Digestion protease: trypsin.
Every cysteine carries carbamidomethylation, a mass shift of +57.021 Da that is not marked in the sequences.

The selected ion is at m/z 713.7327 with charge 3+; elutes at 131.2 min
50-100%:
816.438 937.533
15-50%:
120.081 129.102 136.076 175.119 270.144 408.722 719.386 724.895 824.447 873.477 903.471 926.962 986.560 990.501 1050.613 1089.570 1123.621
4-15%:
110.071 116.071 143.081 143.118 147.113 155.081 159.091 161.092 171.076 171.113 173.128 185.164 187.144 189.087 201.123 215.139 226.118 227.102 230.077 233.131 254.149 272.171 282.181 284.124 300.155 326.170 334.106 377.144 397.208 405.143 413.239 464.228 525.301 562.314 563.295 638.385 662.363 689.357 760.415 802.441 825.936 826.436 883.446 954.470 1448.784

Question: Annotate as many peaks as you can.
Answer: [(175.12, "y1"), (464.23, "y4"), (563.30, "y5"), (662.36, "y6"), (719.39, "y7"), (816.44, "y8"), (408.72, "y8 2+"), (903.47, "y9"), (990.50, "y10"), (1089.57, "y11"), (171.11, "b2"), (300.16, "b3"), (413.24, "b4"), (638.39, "b6"), (824.45, "b8"), (937.53, "b9"), (1050.61, "b10"), (143.12, "a2"), (155.08, "internal-PG"), (254.15, "internal-PGV"), (284.12, "internal-PDA"), (397.21, "internal-PDAL")]

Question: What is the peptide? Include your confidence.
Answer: VAELKPDALIVSSPGVVAM[Oxidation]AR (confidence 99%)

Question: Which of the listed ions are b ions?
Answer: b2, b3, b4, b6, b8, b9 and b10.